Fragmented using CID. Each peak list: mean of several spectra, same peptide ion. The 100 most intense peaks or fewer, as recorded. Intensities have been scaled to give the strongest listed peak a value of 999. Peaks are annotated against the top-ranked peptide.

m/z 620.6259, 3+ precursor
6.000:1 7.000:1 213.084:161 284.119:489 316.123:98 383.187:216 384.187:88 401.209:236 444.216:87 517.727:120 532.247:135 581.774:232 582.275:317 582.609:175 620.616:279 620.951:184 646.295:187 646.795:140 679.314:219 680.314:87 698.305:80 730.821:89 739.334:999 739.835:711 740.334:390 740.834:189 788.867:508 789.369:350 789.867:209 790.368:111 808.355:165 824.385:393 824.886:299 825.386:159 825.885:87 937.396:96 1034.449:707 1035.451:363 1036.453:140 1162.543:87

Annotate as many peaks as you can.
213.084 b2, 284.119 b3, 316.123 internal WE, 383.187 b4, 384.187 b4 iso1, 401.209 y3, 444.216 internal WEK, 517.727 y8++, 532.247 y4, 581.774 y9++, 582.275 y14+++, 582.609 y14+++ iso1, 620.616 prec+++, 620.951 prec+++ iso1, 646.295 y10++, 646.795 y10++ iso1, 679.314 y5, 680.314 y5 iso1, 698.305 b6, 730.821 y11-NH3++, 739.334 y11++, 739.835 y11++ iso1, 740.334 y11++ iso2, 740.834 y11++ iso3, 788.867 y12++, 789.369 y12++ iso1, 789.867 y12++ iso2, 790.368 y12++ iso3, 808.355 y6, 824.385 y13++, 824.886 y13++ iso1, 825.386 y13++ iso2, 825.885 y13++ iso3, 937.396 y7, 1034.449 y8, 1035.451 y8 iso1, 1036.453 y8 iso2, 1162.543 y9

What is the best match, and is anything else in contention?
DPAVWEKPEEFMPER
ID confidence: 99%